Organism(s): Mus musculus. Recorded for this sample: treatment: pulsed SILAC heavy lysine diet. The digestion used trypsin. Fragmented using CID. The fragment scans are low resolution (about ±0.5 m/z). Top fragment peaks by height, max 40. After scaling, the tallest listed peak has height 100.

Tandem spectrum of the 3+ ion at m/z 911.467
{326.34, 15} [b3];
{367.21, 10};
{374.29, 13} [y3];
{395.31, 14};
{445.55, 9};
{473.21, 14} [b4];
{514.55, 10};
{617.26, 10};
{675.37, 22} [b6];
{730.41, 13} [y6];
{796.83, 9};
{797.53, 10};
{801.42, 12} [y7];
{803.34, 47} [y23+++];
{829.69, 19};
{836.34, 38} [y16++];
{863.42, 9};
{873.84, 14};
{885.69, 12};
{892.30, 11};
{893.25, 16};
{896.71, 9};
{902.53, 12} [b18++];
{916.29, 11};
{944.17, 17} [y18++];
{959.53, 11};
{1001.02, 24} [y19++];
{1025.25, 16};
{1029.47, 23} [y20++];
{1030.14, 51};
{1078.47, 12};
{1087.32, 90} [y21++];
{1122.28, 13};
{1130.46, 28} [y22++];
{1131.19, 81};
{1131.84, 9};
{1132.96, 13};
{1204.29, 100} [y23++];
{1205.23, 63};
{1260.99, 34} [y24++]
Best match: VLLFSDGNSQGATAEAIEKAVQEAQR
Est. probability: 0.90
Formula: C116H190N34O42
Explained intensity: 53%
Bond coverage: 12 of 25
From protein: Collagen alpha-1(VI) chain (Col6a1, Q04857)
Residues: 936-961
Order not shown by the fragments: V1-L2, S9-Q10, G11-E18, V21-E23, A24-R26